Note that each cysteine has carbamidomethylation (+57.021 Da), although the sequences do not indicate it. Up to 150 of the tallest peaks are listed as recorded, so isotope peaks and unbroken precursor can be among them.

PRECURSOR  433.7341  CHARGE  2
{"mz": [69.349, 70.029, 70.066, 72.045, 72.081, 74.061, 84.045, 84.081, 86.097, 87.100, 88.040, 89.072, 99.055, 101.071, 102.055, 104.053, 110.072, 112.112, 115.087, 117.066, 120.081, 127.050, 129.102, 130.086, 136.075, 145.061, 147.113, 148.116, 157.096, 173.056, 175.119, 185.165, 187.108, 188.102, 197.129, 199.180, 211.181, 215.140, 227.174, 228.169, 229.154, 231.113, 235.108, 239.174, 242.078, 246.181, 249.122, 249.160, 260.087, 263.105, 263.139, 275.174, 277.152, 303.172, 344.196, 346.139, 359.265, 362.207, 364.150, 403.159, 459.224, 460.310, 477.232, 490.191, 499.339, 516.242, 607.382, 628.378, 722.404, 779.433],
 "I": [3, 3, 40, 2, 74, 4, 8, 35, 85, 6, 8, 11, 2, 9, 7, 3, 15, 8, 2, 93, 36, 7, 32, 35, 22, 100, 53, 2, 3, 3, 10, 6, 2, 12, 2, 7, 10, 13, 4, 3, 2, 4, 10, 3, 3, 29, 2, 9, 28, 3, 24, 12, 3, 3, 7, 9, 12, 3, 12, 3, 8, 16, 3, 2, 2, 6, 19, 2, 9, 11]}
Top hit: SGDFTLVK - 0.99
Modified residues: none; Formula: C39H63N9O13; Mass error: -1.0 ppm; Protein: Probable ATP-dependent transporter SufC (sufC, P77499); Neutral mass: 865.454 Da
Identified fragments: 72.081 (imm(V)), 74.061 (imm(T)), 84.081 (imm(K-NH3)), 86.097 (imm(L/I)), 87.100 (imm(L/I) isotope), 88.040 (imm(D)), 117.066 (a2), 120.081 (imm(F)), 127.050 (b2-H2O), 129.102 (y1-H2O), 130.086 (y1-NH3), 145.061 (b2), 147.113 (y1), 148.116 (y1 isotope), 173.056 (internal GD), 197.129 (internal TL-H2O), 215.140 (internal TL), 228.169 (y2-H2O), 229.154 (y2-NH3), 231.113 (internal FT-H2O), 235.108 (internal DF-CO), 242.078 (b3-H2O), 246.181 (y2), 249.122 (internal FT), 260.087 (b3), 263.105 (internal DF), 344.196 (internal FTL-H2O), 346.139 (internal DFT-H2O), 359.265 (y3), 362.207 (internal FTL), 364.150 (internal DFT), 460.310 (y4), 477.232 (internal DFTL), 490.191 (b5-H2O), 607.382 (y5), 722.404 (y6), 779.433 (y7)

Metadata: Sample from Escherichia coli. Recorded for this sample: run type: fraction series; material: cells; pool: peptides of all growth temperatures (37°C and 42°C); extract: high pH reversed-phase peptide fraction. The digesting enzyme was trypsin. The data come from Q Exactive.